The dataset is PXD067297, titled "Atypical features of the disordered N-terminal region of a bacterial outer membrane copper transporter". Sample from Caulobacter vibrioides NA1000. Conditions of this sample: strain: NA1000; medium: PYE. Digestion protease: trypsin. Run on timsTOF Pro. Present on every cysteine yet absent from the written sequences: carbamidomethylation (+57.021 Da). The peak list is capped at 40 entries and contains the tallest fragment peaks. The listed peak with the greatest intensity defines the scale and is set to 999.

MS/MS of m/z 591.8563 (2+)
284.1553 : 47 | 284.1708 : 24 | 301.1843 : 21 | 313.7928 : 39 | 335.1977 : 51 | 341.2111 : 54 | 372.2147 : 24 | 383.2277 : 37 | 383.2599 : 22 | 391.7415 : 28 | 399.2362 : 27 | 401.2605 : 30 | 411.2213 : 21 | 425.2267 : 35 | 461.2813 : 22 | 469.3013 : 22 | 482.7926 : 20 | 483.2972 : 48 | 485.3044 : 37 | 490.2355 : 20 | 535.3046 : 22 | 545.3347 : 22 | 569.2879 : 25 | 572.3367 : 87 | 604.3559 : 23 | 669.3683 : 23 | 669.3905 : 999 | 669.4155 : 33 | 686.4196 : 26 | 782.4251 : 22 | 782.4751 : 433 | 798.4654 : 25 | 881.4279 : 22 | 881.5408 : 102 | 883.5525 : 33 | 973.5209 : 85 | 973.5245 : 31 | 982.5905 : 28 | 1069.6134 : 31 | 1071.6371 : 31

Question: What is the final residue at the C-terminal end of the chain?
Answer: It is lysine (K).

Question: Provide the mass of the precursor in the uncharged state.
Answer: (m/z − 1.00728) × 2 = 1181.698 Da.

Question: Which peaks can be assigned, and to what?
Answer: 301.1843 y3 +GPK, 485.3044 y5 +LA, 572.3367 y6 +S, 669.3905 y7 +P, 335.1977 y7++, 782.4751 y8 +L, 391.7415 y8++, 881.5408 y9 +V, 982.5905 y10 +T, 1069.6134 y11 +S, 535.3046 y11++, 482.7926 y10-H2O++, 284.1553 b3-H2O, 383.2277 b4-H2O

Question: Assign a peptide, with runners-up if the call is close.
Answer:
1. LSTVLPSLAGPK (confidence 99%)

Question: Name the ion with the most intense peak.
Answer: At m/z 669.3905: y7, corresponding to the last 7 residues (PSLAGPK), charge 1+.